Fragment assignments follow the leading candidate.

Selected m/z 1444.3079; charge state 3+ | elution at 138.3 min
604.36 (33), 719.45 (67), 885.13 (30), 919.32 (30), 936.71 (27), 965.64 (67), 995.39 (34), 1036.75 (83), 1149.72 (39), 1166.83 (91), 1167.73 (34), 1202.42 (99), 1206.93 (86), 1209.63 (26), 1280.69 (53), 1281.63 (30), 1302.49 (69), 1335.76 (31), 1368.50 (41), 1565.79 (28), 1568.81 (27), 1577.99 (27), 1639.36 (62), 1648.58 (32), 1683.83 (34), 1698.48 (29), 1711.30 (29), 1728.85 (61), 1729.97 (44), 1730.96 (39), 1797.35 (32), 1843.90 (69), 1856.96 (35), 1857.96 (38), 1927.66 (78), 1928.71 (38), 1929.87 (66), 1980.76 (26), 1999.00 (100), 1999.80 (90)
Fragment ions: none made
First choice: no reliable match
Observed mass: 4329.902 Da

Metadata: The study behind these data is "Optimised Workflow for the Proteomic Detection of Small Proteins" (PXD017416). The specimen is from Bacillus subtilis subsp. subtilis str. 168. Sample conditions: strain: 168 trp+; material: cells; extract: trypsin digest; method: LTQ Orbitrap Elite, CID. Digestion enzyme: trypsin. Ion dissociation was performed by CID. MS2 resolution: low (0.5 m/z tolerance).